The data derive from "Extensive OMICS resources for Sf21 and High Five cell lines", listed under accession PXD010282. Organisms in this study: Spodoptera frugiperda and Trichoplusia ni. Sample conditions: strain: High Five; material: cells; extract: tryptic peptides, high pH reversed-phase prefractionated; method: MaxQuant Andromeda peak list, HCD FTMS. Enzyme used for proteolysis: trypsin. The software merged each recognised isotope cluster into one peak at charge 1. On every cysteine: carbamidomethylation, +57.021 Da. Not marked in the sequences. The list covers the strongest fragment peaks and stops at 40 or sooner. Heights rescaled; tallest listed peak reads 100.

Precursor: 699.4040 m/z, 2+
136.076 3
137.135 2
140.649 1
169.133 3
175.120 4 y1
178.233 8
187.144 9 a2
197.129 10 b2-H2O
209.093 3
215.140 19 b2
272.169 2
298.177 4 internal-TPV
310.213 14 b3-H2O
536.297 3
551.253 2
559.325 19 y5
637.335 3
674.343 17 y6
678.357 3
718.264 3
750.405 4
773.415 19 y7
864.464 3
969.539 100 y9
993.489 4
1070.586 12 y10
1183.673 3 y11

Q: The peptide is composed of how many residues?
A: 13 residues.

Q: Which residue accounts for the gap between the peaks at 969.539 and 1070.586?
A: They sit 101.047 apart, and that matches threonine (T) (residue mass 101.048).

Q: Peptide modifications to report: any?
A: Yes. To report: deamidation on N8.

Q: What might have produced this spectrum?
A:
1) LTITPVVN(+0.98)GEVVR	99%

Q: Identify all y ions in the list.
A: y1, y5, y6, y7, y9, y10 and y11.

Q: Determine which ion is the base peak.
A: m/z 969.539, ion y9, the last 9 residues (PVVNGEVVR), charge 1+.